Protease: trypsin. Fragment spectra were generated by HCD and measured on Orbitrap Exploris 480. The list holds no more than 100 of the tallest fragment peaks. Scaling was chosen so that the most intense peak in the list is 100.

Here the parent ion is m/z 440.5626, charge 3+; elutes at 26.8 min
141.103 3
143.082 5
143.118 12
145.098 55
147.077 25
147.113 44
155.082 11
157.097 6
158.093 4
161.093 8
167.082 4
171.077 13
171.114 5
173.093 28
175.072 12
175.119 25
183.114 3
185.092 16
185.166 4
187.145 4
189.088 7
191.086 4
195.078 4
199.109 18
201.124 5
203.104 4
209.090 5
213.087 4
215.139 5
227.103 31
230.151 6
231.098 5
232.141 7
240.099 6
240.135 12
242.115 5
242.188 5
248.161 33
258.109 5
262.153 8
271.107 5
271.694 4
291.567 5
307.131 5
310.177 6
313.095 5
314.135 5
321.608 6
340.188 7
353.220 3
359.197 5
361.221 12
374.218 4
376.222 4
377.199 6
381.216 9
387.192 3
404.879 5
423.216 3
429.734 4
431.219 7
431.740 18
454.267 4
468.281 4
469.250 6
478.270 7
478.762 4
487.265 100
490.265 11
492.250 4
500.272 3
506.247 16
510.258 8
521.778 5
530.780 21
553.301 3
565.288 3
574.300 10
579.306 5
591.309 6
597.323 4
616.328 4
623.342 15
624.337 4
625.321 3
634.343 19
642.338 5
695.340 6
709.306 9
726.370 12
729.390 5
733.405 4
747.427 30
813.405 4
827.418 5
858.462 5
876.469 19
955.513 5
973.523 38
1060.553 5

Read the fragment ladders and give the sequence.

The precursor sits at m/z 440.5626 with charge 3+, so the neutral mass is 1318.666 Da.

Series: y; read from: C-terminus; start: water plus a proton (19.018):
y1 147.113: +128.095 = K
y2 248.161: +101.048 = T
y4 506.247: +258.086 = perhaps E + E
y5 634.343: +128.096 = K
y6 747.427: +113.084 = L/I
y7 876.469: +129.042 = E
y8 973.523: +97.054 = P
y9 1060.553: +87.030 = S
MH+ exceeds the last y ion by 259.12, corresponding to a gap, perhaps K + M

That gives <gap 259.12>SPELK<gap 258.086>TK; these steps do not settle the rest. I and L are not distinguished.

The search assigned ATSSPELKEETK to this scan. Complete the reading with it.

ATS weighs 259.117, for the gap of 259.12.
EE weighs 258.085, for the gap of 258.086.
Peptide mass: 1318.662 Da (calculated).

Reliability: 99%
Ion assignments:
m/z 145.10: a2
m/z 147.08: internal SS-CO
m/z 147.11: y1
m/z 155.08: b2-H2O
m/z 157.10: internal SP-CO
m/z 161.09: internal TS-CO
m/z 167.08: internal SP-H2O
m/z 171.08: internal TS-H2O
m/z 173.09: b2
m/z 175.07: internal SS
m/z 185.09: internal SP
m/z 189.09: internal TS
m/z 199.11: internal PE-CO
m/z 203.10: internal ET-CO
m/z 213.09: internal ET-H2O
m/z 227.10: internal PE
m/z 230.15: y2-H2O
m/z 231.10: internal ET
m/z 242.12: b3-H2O
m/z 242.19: internal LK
m/z 248.16: y2
m/z 314.14: internal SPE
m/z 340.19: internal PEL
m/z 359.20: y3-H2O
m/z 374.22: y6^2
m/z 429.73: y7-H2O^2
m/z 468.28: internal PELK
m/z 487.27: y8^2
m/z 500.27: internal ELKE
m/z 506.25: y4
m/z 521.78: y9-H2O^2
m/z 530.78: y9^2
m/z 565.29: y10-H2O^2
m/z 574.30: y10^2
m/z 597.32: internal PELKE
m/z 616.33: y5-H2O
m/z 634.34: y5
m/z 726.37: internal PELKEE
m/z 747.43: y6
m/z 858.46: y7-H2O
m/z 876.47: y7
m/z 955.51: y8-H2O
m/z 973.52: y8
m/z 1060.55: y9